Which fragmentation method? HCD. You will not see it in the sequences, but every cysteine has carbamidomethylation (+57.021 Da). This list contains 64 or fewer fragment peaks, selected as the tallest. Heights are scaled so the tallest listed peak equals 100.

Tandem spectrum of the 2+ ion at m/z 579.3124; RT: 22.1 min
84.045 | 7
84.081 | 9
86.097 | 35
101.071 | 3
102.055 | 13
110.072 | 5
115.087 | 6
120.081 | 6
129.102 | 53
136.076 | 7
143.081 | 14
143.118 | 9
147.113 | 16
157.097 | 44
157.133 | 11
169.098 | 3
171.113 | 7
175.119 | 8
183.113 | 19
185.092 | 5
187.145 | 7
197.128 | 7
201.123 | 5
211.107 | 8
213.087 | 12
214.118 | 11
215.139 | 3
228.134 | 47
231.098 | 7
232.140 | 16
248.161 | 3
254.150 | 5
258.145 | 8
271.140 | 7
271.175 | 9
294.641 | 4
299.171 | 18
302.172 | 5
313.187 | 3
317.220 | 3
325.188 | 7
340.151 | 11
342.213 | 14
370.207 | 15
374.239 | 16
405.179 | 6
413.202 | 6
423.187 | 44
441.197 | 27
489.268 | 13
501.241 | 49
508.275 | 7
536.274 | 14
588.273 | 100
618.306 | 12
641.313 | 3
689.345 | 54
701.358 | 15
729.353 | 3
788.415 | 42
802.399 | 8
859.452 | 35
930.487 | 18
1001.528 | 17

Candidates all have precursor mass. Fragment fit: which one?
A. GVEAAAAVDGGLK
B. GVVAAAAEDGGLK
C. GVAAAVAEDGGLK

Answer: C
Matched b and y ion counts: 6 for A, 8 for B and 14 for C.

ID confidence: firm
Annotated peaks:
imm E-H2O	84.045
imm K-NH3	84.081
imm L/I	86.097
imm E	102.055
int. AA-CO	115.087
a2	129.102
int. AA	143.081
int. VA-CO	143.118
y1	147.113
b2	157.097
int. VA	171.113
int. AAA	214.118
b3	228.134
a4	271.175
b4	299.171
int. VAAA	313.187
y3	317.220
a5	342.213
b5	370.207
y4	374.239
y5	489.268
y6	618.306
y7	689.345
y8	788.415
y9	859.452
y10	930.487
y11	1001.528